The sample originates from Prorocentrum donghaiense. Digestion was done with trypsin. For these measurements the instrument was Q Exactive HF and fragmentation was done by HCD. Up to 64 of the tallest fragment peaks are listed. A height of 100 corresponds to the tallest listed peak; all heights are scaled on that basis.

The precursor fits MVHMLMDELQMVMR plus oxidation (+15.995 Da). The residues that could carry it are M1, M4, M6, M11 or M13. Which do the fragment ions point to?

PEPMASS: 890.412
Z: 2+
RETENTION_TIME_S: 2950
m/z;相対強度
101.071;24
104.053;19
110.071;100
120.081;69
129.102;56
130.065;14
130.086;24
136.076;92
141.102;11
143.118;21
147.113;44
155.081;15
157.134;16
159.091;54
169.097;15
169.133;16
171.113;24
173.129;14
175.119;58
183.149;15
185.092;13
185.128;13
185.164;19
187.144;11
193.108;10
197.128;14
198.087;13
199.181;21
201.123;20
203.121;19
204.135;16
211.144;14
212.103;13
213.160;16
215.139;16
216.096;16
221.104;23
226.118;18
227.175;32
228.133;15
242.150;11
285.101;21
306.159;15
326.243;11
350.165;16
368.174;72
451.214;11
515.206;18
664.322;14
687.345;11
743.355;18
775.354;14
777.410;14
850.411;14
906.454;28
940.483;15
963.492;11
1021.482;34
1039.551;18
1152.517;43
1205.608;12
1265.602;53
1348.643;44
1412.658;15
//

b4 at 515.206, y9 at 1152.517 and y10 at 1265.602: consistent with M4, not with M6. When tested against b3 at 368.174 and y12 2+ at 775.354, the placement at M4 holds and the placement at M1 does not. The ions y8 at 1021.482, y9 at 1152.517 and y10 at 1265.602 fit M4 and not M11. Site: M4. Peptide: MVHM[Oxidation]LMDELQMVMR.

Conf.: confident, 99%
Interpreted peaks:
  175.119 y1
  306.159 y2
  664.322 y5
  777.410 y6
  906.454 y7
  1021.482 y8
  1152.517 y9
  1265.602 y10
  775.354 y12 2+
  368.174 b3
  515.206 b4
  1348.643 y11-CH4SO
  743.355 y12-CH4SO 2+
  350.165 b3-H2O
  451.214 b4-CH4SO
  203.121 a2
  101.071 imm Q
  104.053 imm M
  110.071 imm H